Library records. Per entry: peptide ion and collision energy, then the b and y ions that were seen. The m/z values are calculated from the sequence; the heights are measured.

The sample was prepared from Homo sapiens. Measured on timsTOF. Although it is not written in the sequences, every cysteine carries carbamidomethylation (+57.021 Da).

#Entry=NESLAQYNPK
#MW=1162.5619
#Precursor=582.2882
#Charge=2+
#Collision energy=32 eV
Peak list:
244.093; 69.2 [b2]
244.166; 30.8 [y2]
331.125; 40.7 [b3]
358.208; 27.5 [y3]
521.272; 37.9 [y4]
649.330; 100.0 [y5]
720.367; 44.6 [y6]
806.368; 16.1 [b7]
833.452; 28.9 [y7]
920.484; 97.2 [y8]
1049.526; 32.2 [y9]
$$$$

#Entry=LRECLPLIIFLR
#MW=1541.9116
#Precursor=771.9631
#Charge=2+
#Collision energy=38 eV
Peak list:
270.192; 75.4 [b2]
288.203; 100.0 [y2]
399.235; 56.3 [b3]
435.271; 51.6 [y3]
548.355; 62.7 [y4]
559.266; 80.2 [b4]
661.440; 41.3 [y5]
672.350; 99.2 [b5]
769.403; 57.1 [b6]
871.576; 33.3 [y7]
882.487; 59.5 [b7]
984.660; 26.2 [y8]
995.571; 34.9 [b8]
1108.655; 21.4 [b9]
1144.691; 20.6 [y9]
1255.723; 27.0 [b10]
1273.734; 64.3 [y10]
1368.807; 59.5 [b11]
$$$$

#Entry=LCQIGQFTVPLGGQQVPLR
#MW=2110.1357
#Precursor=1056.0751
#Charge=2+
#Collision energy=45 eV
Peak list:
274.122; 42.4 [b2]
288.203; 46.3 [y2]
385.256; 54.2 [y3]
402.181; 56.6 [b3]
484.324; 25.1 [y4]
515.265; 52.2 [b4]
572.286; 18.7 [b5]
612.383; 59.6 [y5]
700.345; 41.9 [b6]
740.441; 25.6 [y6]
797.463; 31.0 [y7]
847.413; 28.6 [b7]
854.484; 52.7 [y8]
948.461; 48.3 [b8]
967.568; 39.4 [y9]
1047.529; 100.0 [b9]
1064.621; 15.3 [y10]
1163.690; 20.7 [y11]
1257.666; 36.9 [b11]
1264.737; 32.5 [y12]
1314.688; 16.3 [b12]
1411.806; 27.6 [y13]
1539.864; 11.3 [y14]
1596.886; 13.3 [y15]
$$$$

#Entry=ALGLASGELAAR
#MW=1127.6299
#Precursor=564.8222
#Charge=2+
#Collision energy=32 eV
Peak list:
242.150; 13.6 [b3]
317.193; 8.4 [y3]
355.234; 36.8 [b4]
426.271; 23.2 [b5]
430.277; 10.0 [y4]
616.341; 32.5 [y6]
703.373; 57.4 [y7]
774.410; 100.0 [y8]
887.495; 15.8 [y9]
944.516; 28.1 [y10]
$$$$

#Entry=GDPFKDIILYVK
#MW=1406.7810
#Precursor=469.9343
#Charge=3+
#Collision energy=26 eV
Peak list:
246.181; 34.9 [y2]
409.245; 29.3 [y3]
522.329; 45.4 [y4]
545.272; 55.0 [b5]
569.847; 32.9 [y9²⁺]
618.374; 100.0 [y10²⁺]
635.413; 40.2 [y5]
660.299; 57.0 [b6]
773.383; 49.0 [b7]
863.524; 29.3 [y7]
886.467; 36.1 [b8]
991.619; 14.1 [y8]
999.551; 21.3 [b9]
1138.687; 21.3 [y9]
$$$$

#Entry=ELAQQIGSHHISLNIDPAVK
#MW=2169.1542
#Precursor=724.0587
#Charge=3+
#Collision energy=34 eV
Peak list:
243.134; 51.7 [b2]
246.181; 57.0 [y2]
314.171; 14.4 [b3]
317.218; 35.1 [y3]
414.271; 83.1 [y4]
442.230; 29.5 [b4]
529.298; 11.3 [y5]
551.275; 31.3 [b10²⁺]
570.288; 15.4 [b5]
603.846; 27.3 [y11²⁺]
607.817; 37.0 [b11²⁺]
642.382; 24.1 [y6]
651.333; 32.0 [b12²⁺]
672.375; 76.2 [y12²⁺]
683.372; 22.3 [b6]
707.875; 40.7 [b13²⁺]
715.891; 40.4 [y13²⁺]
740.394; 28.5 [b7]
744.402; 53.6 [y14²⁺]
756.425; 15.4 [y7]
800.944; 100.0 [y15²⁺]
821.439; 15.1 [b15²⁺]
827.426; 16.6 [b8]
864.973; 73.3 [y16²⁺]
869.509; 22.3 [y8]
878.952; 30.1 [b16²⁺]
927.479; 35.7 [b17²⁺]
929.003; 21.9 [y17²⁺]
956.541; 8.8 [y9]
962.997; 45.8 [b18²⁺]
964.485; 22.3 [b9]
964.521; 26.6 [y18²⁺]
1012.532; 27.0 [b19²⁺]
1021.063; 19.4 [y19²⁺]
1069.625; 30.7 [y10]
1101.544; 18.5 [b10]
1206.684; 12.5 [y11]
1301.660; 23.5 [b12]
1487.797; 11.3 [y14]
$$$$

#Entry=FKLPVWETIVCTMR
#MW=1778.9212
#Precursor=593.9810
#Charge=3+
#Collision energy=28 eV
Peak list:
276.171; 26.8 [b2]
284.123; 45.0 [y4²⁺]
306.159; 31.8 [y2]
333.657; 25.3 [y5²⁺]
386.231; 26.5 [b6²⁺]
407.207; 25.3 [y3]
440.723; 37.4 [y7²⁺]
450.753; 30.6 [b7²⁺]
501.276; 41.2 [b8²⁺]
567.238; 60.9 [y4]
585.376; 23.2 [b5]
598.284; 41.2 [y9²⁺]
607.353; 43.8 [b10²⁺]
666.306; 100.0 [y5]
696.344; 20.3 [y11²⁺]
771.455; 13.5 [b6]
779.390; 66.7 [y6]
816.934; 28.8 [y13²⁺]
880.438; 30.0 [y7]
900.498; 47.7 [b7]
1001.545; 20.3 [b8]
1009.481; 33.2 [y8]
1114.630; 28.2 [b9]
1195.560; 15.0 [y9]
1213.698; 15.0 [b10]
$$$$